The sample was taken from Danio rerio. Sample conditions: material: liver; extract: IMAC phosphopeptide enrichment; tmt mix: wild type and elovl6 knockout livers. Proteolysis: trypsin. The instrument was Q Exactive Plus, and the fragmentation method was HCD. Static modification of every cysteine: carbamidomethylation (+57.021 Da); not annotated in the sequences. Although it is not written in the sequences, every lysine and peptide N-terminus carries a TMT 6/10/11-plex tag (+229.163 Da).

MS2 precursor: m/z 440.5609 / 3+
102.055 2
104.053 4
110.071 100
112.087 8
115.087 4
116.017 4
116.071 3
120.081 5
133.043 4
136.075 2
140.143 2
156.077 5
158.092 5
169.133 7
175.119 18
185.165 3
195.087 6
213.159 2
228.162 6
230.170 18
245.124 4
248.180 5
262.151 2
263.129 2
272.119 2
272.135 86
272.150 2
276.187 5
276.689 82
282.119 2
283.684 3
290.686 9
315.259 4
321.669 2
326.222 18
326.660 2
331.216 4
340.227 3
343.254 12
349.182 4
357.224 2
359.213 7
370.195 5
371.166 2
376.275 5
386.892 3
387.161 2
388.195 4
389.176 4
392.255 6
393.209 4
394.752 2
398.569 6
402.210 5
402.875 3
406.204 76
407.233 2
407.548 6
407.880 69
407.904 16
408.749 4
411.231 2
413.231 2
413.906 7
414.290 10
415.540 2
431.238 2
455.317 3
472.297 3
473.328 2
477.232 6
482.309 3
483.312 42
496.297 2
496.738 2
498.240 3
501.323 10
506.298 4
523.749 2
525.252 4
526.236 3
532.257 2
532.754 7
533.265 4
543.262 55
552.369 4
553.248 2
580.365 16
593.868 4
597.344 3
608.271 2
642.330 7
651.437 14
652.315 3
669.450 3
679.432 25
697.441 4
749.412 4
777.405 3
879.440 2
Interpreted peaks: y1 +R (175.119), y2 +S (262.151), y3 +S (349.182), y4 +G (406.204), y5 +H (543.262), y5²⁺ (272.135), y6 +V (642.330), y6²⁺ (321.669), y7²⁺ +P (370.195), b1 +L (343.254), b2 +A (414.290), b5 +S(ph)PV (777.405), y1-NH3 (158.092), y2-NH3 (245.124), y4-H2O (388.195), y4-NH3 (389.176), y5-H2O (525.252), y5-NH3 (526.236), y5-H2O²⁺ (263.129), y9-H3PO4 (879.440), b3-H3PO4 (483.312), b4-H3PO4 (580.365), b5-H3PO4 (679.432), b6-H3PO4²⁺ (408.749), a1 (315.259), a5 (749.412), p-H3PO4³⁺ (407.904), int HG (195.087), int HGS (282.119), immonium H (110.071), immonium R-NH3 (112.087), intact tag (230.170)
Proposed peptide: LAS(ph)PVHGSSR (99%)
PTMs: phosphorylation on S3 | Chemical formula: C50[13C]4H92N16[15N]O19P | Theoretical neutral mass: 1318.6598 Da | Precursor mass error: +0.8 ppm | Bonds covered: 9 of 9 | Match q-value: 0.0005 | Protein: Ataxin-1-like (atxn1l, E7FB74) | Residues: 342-351 | Organism: Danio rerio | Order not fixed by the main ion series: none